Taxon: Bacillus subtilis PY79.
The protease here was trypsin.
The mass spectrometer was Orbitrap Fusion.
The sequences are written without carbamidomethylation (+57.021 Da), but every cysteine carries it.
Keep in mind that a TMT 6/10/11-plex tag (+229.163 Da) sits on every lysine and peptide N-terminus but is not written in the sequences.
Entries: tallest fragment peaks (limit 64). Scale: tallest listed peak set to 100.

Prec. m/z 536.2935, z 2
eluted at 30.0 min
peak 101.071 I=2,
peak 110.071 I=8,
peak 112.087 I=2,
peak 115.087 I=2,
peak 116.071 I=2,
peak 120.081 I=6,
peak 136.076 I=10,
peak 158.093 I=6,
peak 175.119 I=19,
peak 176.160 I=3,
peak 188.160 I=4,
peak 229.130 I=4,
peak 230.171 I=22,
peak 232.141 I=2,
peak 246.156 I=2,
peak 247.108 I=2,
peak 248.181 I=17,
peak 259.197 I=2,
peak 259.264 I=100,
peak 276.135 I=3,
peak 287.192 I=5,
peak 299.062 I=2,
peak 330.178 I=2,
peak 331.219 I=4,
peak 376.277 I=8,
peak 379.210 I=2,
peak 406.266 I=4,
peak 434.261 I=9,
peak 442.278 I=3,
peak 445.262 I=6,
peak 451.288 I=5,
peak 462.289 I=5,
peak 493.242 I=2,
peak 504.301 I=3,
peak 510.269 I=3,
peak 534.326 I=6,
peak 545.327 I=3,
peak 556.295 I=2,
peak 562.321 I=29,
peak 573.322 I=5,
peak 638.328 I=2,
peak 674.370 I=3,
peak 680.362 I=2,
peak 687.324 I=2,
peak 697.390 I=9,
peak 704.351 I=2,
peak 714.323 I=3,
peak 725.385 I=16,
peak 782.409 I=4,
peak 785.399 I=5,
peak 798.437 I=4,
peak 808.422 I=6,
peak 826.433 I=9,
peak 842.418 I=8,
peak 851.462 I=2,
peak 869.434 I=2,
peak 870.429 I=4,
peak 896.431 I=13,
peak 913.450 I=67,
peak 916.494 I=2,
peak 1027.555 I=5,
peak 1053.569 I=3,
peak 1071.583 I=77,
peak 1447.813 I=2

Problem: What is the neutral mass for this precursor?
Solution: 1070.572 Da, i.e. (m/z − 1.00728) × 2.

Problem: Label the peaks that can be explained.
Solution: y1 +R at 175.119, y2 +A at 246.156, y4 +YT at 510.269, y5 +Q at 638.328, y6 +F at 785.399, b1 +G at 287.192, b2 +F at 434.261, b3 +Q at 562.321, b4 +Y at 725.385, b5 +T at 826.433, y1-NH3 at 158.093, y2-NH3 at 229.130, y3-NH3 at 330.178, y4-NH3 at 493.242, b5-H2O at 808.422, a1 at 259.197, a2 at 406.266, a3 at 534.326, a4 at 697.390, a5 at 798.437, p at 1071.583, Q immonium at 101.071, R-NH3 immonium at 112.087, F immonium at 120.081, Y immonium at 136.076, whole tag at 230.171

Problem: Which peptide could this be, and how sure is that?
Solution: GFQYTAR - firm

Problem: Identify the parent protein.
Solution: Uncharacterized protein YvnB (yvnB, O34986), residues 773 to 779.